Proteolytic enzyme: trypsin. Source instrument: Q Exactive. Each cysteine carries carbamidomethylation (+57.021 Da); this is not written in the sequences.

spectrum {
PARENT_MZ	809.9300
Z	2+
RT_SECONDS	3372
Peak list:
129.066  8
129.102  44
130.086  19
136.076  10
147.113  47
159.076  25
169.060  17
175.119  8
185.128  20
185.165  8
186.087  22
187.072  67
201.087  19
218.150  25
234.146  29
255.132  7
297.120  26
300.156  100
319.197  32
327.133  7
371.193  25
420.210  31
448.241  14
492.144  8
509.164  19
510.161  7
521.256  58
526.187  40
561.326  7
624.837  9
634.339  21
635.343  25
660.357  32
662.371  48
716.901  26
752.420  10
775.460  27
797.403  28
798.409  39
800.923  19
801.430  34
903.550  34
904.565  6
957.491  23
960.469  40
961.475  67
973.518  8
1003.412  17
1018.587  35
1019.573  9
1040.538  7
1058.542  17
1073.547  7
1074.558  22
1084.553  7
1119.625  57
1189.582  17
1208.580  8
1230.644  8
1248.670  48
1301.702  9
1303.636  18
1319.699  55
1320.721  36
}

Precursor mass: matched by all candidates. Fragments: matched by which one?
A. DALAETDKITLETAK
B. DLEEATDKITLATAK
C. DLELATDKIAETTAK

The answer is A.

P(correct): 99%
Interpreted peaks: 129.102 y1-H2O; 130.086 y1-NH3; 147.113 y1; 159.076 a2; 169.060 b2-H2O; 185.128 int. AL; 187.072 b2; 201.087 int. AE; 218.150 y2; 300.156 b3; 319.197 y3; 371.193 b4; 448.241 y4; 521.256 b10-NH3 2+; 561.326 y5; 624.837 y11 2+; 660.357 y12 2+; 662.371 y6; 716.901 y13 2+; 752.420 y14 2+; 775.460 y7; 800.923 precursor-H2O 2+; 801.430 precursor-H2O 2+ M+1; 903.550 y8; 957.491 b9; 1018.587 y9; 1040.538 b10-H2O; 1058.542 b10; 1119.625 y10; 1230.644 y11-H2O; 1248.670 y11; 1301.702 y12-H2O; 1319.699 y12
Further peaks fit a co-eluting peptide: EGQNDIYYITGESK, charge 2, m/z 808.87; its peaks: 234.146 y2; 420.210 y4; 634.339 y6; 797.403 y7; 960.469 y8; 1073.547 y9